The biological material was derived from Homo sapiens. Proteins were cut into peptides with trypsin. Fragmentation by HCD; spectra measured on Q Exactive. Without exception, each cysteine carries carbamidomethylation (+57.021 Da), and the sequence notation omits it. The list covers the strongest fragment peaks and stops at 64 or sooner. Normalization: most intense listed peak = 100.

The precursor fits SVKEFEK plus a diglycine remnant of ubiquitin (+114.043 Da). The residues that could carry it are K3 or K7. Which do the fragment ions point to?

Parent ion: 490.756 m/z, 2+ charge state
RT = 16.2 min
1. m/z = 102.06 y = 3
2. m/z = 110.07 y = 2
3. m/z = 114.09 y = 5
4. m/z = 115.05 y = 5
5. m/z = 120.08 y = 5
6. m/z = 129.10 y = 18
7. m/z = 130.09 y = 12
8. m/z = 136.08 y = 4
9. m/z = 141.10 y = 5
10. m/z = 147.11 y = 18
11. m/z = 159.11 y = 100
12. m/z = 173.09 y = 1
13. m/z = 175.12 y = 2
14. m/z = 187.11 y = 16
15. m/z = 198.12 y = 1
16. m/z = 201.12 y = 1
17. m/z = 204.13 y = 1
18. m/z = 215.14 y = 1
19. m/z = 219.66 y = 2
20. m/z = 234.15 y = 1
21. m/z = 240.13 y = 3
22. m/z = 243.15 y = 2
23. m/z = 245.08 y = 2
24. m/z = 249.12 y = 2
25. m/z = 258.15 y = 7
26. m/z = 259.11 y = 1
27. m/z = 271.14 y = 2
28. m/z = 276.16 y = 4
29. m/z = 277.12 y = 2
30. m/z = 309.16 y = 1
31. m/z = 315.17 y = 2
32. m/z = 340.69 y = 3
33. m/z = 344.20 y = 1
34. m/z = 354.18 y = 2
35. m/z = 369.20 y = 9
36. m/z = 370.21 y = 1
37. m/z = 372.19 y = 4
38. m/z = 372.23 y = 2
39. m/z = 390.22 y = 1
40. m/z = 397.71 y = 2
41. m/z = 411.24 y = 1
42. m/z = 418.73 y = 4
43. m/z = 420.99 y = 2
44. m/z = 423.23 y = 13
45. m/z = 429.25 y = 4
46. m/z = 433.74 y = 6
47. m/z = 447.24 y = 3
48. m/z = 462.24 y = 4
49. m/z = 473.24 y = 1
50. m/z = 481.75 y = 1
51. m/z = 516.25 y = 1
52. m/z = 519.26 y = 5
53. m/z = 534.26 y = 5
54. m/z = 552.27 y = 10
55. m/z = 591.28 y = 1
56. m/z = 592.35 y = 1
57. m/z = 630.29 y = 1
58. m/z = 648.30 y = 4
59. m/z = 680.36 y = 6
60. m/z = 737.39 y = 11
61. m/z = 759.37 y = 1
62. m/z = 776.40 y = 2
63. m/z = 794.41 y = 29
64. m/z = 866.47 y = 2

Result: site K3, SVK[GG]EFEK. y(1) at 147.11, y(3) at 423.23 and y(4) at 552.27: consistent with K3, not with K7.

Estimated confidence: 0.99
Fragment ions:
147.11	y(1)
276.16	y(2)
423.23	y(3)
552.27	y(4)
794.41	y(5)
397.71	y(5)++
447.24	y(6)++
187.11	b(2)
429.25	b(3)
129.10	y(1)-H2O
130.09	y(1)-NH3
258.15	y(2)-H2O
534.26	y(4)-H2O
776.40	y(5)-H2O
411.24	b(3)-H2O
159.11	a(2)
481.75	precursor-H2O++
249.12	internal EF-CO
259.11	internal EF-H2O
277.12	internal EF
344.20	internal K[GG]E-CO
354.18	internal K[GG]E-H2O
372.19	internal K[GG]E
519.26	internal K[GG]EF
648.30	internal K[GG]EFE
102.06	immonium E
120.08	immonium F